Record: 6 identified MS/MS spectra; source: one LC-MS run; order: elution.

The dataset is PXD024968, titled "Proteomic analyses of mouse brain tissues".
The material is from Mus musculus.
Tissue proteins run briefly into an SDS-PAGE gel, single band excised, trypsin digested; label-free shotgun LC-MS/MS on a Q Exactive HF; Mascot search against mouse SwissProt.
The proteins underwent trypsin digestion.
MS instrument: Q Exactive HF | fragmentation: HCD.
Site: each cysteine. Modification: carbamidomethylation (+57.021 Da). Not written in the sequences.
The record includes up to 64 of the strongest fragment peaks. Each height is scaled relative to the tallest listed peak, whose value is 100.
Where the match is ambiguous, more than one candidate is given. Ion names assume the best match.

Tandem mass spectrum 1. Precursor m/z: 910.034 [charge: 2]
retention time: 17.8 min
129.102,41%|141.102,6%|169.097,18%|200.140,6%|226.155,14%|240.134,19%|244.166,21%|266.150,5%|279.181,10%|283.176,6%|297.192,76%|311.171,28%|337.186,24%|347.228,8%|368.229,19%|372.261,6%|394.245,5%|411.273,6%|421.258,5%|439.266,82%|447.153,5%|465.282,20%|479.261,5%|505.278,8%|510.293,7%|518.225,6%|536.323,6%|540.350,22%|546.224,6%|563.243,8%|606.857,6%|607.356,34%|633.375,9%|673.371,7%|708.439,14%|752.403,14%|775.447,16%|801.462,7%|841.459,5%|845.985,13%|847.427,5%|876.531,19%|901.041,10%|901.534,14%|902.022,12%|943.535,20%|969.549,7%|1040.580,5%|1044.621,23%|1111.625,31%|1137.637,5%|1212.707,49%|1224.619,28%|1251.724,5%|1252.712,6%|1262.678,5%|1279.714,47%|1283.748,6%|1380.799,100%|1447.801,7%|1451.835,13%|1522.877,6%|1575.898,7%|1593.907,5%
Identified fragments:
mz,ion
244.166,y2 +PK
372.261,y3 +K
540.350,y5 +PA
708.439,y7 +PA
876.531,y9 +PA
1044.621,y11 +PA
1212.707,y13 +PA
606.857,y13++
1283.748,y14 +A
1380.799,y15 +P
1451.835,y16 +A
1522.877,y17 +A
1593.907,y18 +A
845.985,y19++ +P
226.155,b2 +KP
297.192,b3 +A
368.229,b4 +A
439.266,b5 +A
536.323,b6 +P
607.356,b7 +A
775.447,b9 +PA
943.535,b11 +PA
1040.580,b12 +P
1111.625,b13 +A
1279.714,b15 +PA
1447.801,b17 +PA
1575.898,b18 +K
129.102,y1-H2O
279.181,b3-H2O
421.258,b5-H2O
1262.678,b15-NH3
411.273,a5
1251.724,a15
141.102,int(PA-CO)
169.097,int(PA)
200.140,int(AK)
240.134,int(PAA)
266.150,int(PAP)
311.171,int(PAAA)
337.186,int(APAP)
394.245,int(PAKP)
465.282,int(PAPAK)
479.261,int(PAAAPA)
505.278,int(PAPAPA)
ID: KPAAAPAPAPAPAPAPAKPK [99%]
Modified residues: none

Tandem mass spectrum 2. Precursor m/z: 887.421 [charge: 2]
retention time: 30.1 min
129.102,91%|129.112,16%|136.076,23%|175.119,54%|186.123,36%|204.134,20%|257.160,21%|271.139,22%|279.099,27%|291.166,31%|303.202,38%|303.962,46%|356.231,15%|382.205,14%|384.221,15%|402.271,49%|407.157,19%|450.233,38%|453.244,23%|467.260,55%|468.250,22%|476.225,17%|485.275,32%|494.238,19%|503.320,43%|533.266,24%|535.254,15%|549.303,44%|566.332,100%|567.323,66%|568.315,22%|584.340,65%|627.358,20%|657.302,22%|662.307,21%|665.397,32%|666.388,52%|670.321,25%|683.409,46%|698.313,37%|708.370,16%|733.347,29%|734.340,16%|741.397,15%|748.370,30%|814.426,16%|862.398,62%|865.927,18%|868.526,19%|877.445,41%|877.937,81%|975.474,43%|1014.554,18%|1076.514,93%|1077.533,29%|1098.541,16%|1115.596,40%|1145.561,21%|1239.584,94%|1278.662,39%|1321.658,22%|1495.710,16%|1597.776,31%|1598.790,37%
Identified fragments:
mz,ion
204.134,y2 +GK
291.166,y3 +S
533.266,y5 +NQ
662.307,y6 +E
733.347,y7 +A
862.398,y8 +E
975.474,y9 +I
1076.514,y10 +T
1239.584,y11 +Y
1495.710,y14 +AGK
748.370,y14++
279.099,b2 +YD
407.157,b4 +AG
535.254,b5 +K
698.313,b6 +Y
129.102,y1-H2O
186.123,y2-H2O
670.321,a6
257.160,int(AGK)
450.233,int(GKYT)
136.076,Y immonium
ID: YDAGKYTIEAENQSGK [99%]
Modified residues: none
Further peaks fit a co-eluting peptide: ENLHYTTVADRPDIK, 2+, precursor 886.45. Ions: b4 494.238, b5 657.302, y9 1014.554, y11 1278.662

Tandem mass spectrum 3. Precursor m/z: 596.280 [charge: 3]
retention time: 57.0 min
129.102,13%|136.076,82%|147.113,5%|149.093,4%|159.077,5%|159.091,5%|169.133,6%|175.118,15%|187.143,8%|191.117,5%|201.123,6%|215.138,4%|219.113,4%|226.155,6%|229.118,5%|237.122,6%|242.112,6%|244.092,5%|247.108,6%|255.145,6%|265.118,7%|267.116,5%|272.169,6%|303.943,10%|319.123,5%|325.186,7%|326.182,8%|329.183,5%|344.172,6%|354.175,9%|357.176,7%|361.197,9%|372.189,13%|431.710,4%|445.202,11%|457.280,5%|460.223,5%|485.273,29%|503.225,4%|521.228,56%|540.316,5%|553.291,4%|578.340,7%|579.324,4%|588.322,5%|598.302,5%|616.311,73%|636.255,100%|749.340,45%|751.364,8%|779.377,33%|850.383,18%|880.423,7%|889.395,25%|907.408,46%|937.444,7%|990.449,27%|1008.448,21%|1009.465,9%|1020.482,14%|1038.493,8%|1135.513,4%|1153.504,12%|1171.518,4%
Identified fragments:
mz,ion
175.118,y1 +R
361.197,y2 +W
521.228,y3 +C
636.255,y4 +D
749.340,y5 +L
850.383,y6 +T
907.408,y7 +G
1008.448,y8 +T
1171.518,y9 +Y
372.189,b4
485.273,b5 +I
616.311,b6 +M
779.377,b7 +Y
880.423,b8 +T
937.444,b9 +G
1038.493,b10 +T
344.172,y2-NH3
889.395,y7-H2O
445.202,y7-H2O++
990.449,y8-H2O
1153.504,y9-H2O
354.175,b4-H2O
598.302,b6-H2O
431.710,b8-H2O++
460.223,b9-H2O++
1020.482,b10-H2O
457.280,a5
159.077,int(TG)
187.143,int(TL-CO)
201.123,int(DI-CO)
215.138,int(TL)
229.118,int(DI)
237.122,int(YT-CO)
244.092,int(GAD)
247.108,int(YT-H2O)
265.118,int(YT)
357.176,int(GADI)
136.076,Y immonium
159.091,W immonium
ID: KGADIMYTGTLDCWR [99%]
Modified residues: only the fixed ones

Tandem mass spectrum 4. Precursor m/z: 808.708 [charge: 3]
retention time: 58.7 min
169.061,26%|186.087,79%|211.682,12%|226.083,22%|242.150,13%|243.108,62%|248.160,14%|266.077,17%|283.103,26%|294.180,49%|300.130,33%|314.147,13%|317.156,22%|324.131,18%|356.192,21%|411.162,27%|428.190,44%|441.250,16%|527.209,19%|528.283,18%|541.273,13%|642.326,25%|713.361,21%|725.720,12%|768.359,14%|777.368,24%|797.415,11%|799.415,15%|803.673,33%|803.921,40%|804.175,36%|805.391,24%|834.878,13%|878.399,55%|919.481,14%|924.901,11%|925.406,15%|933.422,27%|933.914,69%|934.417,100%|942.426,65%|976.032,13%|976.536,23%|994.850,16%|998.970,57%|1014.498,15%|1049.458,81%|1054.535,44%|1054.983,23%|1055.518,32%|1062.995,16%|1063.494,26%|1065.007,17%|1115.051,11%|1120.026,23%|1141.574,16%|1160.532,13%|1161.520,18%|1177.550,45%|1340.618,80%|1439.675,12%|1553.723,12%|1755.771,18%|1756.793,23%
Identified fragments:
mz,ion
294.180,y2 +FK
441.250,y3 +F
528.283,y4 +S
642.326,y5 +N
805.391,y6 +Y
934.417,y7 +E
1049.458,y8 +D
1177.550,y9 +K
1340.618,y10 +Y
1439.675,y11 +V
1553.723,y12 +N
777.368,y12++
834.878,y13++ +D
1755.771,y14 +S
878.399,y14++
942.426,y15++ +Q
998.970,y16++ +I
1062.995,y17++ +Q
1120.026,y18++ +N
186.087,b2 +NA
300.130,b3 +N
428.190,b4 +Q
541.273,b5 +I
1160.532,y9-NH3
768.359,y12-H2O++
933.422,y15-H2O++
933.914,y15-NH3++
169.061,b2-NH3
283.103,b3-NH3
411.162,b4-NH3
242.150,int(QI)
243.108,int(NQ)
314.147,int(ANQ)
356.192,int(NQI)
1063.494,y17++ iso1
ID: NANQIQSDNVYKDEYNSFFK [99%]
Modified residues: none

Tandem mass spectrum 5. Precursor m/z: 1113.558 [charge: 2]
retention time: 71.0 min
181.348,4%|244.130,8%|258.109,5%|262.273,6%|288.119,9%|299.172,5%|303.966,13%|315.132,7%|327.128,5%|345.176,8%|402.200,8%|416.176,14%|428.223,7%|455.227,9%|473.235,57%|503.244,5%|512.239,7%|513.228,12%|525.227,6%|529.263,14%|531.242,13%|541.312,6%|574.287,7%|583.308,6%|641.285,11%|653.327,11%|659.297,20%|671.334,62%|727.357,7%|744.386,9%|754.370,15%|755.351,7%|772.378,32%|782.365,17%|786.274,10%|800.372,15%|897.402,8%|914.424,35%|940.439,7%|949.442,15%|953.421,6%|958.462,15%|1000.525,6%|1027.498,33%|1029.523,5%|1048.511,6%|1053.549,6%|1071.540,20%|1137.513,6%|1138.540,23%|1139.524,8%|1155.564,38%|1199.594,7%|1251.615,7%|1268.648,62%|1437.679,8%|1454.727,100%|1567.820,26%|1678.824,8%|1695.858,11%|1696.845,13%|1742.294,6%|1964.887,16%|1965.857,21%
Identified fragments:
mz,ion
473.235,y4
574.287,y5 +T
671.334,y6 +P
800.372,y7 +E
914.424,y8 +N
1027.498,y9 +I
1155.564,y10 +Q
1268.648,y11 +L
1454.727,y12 +W
1567.820,y13 +I
1695.858,y14 +Q
244.130,b3 +SGV
345.176,b4 +T
402.200,b5 +G
531.242,b6 +E
659.297,b7 +Q
772.378,b8 +I
958.462,b9 +W
1071.540,b10 +L
1199.594,b11 +Q
455.227,y4-H2O
653.327,y6-H2O
782.365,y7-H2O
897.402,y8-NH3
1138.540,y10-NH3
1251.615,y11-NH3
1437.679,y12-NH3
1678.824,y14-NH3
513.228,b6-H2O
641.285,b7-H2O
754.370,b8-H2O
755.351,b8-NH3
940.439,b9-H2O
1053.549,b10-H2O
503.244,a6
744.386,a8
258.109,int(EQ)
288.119,int(TGE)
315.132,int(GEQ)
327.128,int(PND)
416.176,int(TGEQ)
525.227,int(PTPND)
541.312,int(QIWL)
ID: SGVTGEQIWLQINEPTPNDK [99%]
Modified residues: none

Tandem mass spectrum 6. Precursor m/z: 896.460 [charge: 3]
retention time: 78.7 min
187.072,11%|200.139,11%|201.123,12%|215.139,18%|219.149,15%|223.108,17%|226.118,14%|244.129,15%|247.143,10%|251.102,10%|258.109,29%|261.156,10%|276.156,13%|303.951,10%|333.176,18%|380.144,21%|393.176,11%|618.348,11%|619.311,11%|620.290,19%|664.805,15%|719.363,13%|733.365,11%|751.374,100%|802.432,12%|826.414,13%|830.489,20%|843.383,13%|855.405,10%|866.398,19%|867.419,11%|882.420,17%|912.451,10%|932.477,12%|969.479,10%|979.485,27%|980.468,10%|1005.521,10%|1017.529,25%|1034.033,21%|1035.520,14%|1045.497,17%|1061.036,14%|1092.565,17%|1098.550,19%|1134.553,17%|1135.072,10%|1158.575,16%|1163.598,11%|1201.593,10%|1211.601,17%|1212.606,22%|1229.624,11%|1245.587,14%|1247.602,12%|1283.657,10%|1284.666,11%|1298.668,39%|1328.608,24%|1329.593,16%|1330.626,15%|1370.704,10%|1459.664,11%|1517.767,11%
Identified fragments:
mz,ion
276.156,y2 +EK
333.176,y3 +G
618.348,y6 +ATL
830.489,y8 +VL
1163.598,y22++
247.143,b2 +VF
619.311,b5 +DKE
1035.520,b19++
1212.606,y23-NH3++
219.149,a2
ID: VFDKEGNGTVM(+15.99)GAELRHVLATLGEK [90%]
Modified residues: oxidation on M11